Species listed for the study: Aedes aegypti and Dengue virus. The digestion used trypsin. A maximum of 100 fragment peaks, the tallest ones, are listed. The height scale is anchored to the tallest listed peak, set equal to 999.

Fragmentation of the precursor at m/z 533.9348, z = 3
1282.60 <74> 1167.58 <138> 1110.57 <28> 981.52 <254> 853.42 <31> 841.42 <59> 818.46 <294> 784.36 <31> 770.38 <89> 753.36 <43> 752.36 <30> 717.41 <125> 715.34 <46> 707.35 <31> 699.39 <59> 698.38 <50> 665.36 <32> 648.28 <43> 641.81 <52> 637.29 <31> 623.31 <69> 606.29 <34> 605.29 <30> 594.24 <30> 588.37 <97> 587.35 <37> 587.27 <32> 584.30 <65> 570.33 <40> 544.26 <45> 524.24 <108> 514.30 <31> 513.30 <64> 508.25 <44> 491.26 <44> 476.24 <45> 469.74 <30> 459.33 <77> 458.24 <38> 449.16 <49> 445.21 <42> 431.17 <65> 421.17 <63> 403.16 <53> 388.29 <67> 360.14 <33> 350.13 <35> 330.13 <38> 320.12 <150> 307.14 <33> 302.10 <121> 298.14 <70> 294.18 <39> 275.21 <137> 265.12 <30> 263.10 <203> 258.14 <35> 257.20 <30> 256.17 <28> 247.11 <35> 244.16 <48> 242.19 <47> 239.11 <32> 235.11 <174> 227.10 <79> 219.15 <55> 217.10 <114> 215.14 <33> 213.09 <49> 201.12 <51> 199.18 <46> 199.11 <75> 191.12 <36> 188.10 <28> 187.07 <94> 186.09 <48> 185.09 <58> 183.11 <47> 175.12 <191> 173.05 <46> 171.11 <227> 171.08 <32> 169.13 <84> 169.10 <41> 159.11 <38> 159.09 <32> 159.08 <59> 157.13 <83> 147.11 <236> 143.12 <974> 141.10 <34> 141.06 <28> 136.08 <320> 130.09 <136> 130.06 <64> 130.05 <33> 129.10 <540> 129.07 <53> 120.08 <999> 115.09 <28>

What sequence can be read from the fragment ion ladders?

The uncharged mass of the precursor at m/z 533.9348 (3+) is 1598.783 Da.

y ladder from the C-terminus, baseline water + proton = 19.018:
y1 147.11: +128.09 = K
y2 275.21: +128.10 = K
y3 388.29: +113.08 = L/I
y4 459.33: +71.04 = A
y5 588.37: +129.04 = E
y6 717.41: +129.04 = E
y7 818.46: +101.05 = T
y8 981.52: +163.06 = Y
y9 1110.57: +129.05 = E
y10 1167.58: +57.01 = G
y11 1282.60: +115.02 = D
Delta (MH+ - last y): 317.19 = residues not identified by this step

Partial sequence: [317.19 Da]DGEYTEEALKK. L is written for L/I.

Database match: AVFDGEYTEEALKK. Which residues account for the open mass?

317.19 Da is AVF, whose residues add up to 317.174.
Its calculated mass is 1598.783 Da, and the precursor gives 1598.783.

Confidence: very strong, 99%
Annotation:
| m/z | ion |
|---|---|
| 120.08 | imm. F |
| 129.10 | y1-18 |
| 130.09 | y1-17 |
| 136.08 | imm. Y |
| 143.12 | a2 |
| 147.11 | y1 |
| 159.08 | int GE-28 |
| 171.11 | b2 |
| 173.05 | int DG |
| 187.07 | int GE |
| 235.11 | int FD-28 |
| 242.19 | int LK |
| 247.11 | int YT-18 |
| 257.20 | y2-18 |
| 263.10 | int FD |
| 265.12 | int YT |
| 275.21 | y2 |
| 302.10 | int DGE |
| 320.12 | int FDG |
| 330.13 | int EEA |
| 350.13 | int GEY |
| 360.14 | int TEE |
| 388.29 | y3 |
| 449.16 | int FDGE |
| 459.33 | y4 |
| 491.26 | y8^2 |
| 584.30 | y10^2 |
| 588.37 | y5 |
| 641.81 | y11^2 |
| 715.34 | y12^2 |
| 717.41 | y6 |
| 818.46 | y7 |
| 981.52 | y8 |
| 1110.57 | y9 |
| 1167.58 | y10 |
| 1282.60 | y11 |